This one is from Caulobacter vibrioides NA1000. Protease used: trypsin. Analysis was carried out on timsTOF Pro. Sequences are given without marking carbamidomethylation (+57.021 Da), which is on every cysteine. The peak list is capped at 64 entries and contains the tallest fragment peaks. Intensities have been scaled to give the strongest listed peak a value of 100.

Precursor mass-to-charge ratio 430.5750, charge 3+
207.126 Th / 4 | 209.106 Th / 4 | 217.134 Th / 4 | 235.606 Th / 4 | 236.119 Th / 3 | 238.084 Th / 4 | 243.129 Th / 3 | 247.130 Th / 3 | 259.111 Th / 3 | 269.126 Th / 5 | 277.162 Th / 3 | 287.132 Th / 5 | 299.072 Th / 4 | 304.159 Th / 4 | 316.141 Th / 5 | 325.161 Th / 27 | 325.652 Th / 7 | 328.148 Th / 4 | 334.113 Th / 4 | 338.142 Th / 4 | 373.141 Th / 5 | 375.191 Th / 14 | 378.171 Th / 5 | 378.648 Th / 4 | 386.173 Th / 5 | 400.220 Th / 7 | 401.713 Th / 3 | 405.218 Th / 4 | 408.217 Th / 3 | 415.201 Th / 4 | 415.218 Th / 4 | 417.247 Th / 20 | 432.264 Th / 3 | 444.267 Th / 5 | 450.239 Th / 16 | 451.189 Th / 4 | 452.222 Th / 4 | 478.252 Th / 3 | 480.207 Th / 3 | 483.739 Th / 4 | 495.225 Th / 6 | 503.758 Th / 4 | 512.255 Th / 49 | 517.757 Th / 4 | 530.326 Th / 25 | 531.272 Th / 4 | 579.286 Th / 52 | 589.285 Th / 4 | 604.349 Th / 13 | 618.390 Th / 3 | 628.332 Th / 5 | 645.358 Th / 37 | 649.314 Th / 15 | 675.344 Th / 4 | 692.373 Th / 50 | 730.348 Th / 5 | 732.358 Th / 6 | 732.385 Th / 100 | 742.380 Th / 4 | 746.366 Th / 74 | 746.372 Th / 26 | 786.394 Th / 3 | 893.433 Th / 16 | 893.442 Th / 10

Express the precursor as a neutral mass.
The m/z less the proton mass (1.00728), all multiplied by 3, is 1288.703 Da.

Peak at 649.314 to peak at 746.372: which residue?
Observed 97.058, residue mass 97.053, matched to proline (P).

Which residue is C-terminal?
R = arginine.

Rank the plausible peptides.
IVALFPHHAER - 99%

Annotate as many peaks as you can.
304.159 = y2, 375.191 = y3, 512.255 = y4, 649.314 = y5, 325.161 = y5^2, 746.372 = y6, 893.442 = y7, 503.758 = y8^2, 287.132 = y2-NH3, 495.225 = y4-NH3, 645.358 = prec^2, 338.142 = int HAE

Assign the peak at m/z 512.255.
The ion at m/z 512.255 is y4, corresponding to the last 4 residues (HAER), charge 1+.

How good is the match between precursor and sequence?
Theory gives m/z 430.5753; the error is then -0.7 ppm.

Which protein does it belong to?
PerM-family permease (CCNA_00087, A0A0H3C5X4), residues 177 to 187.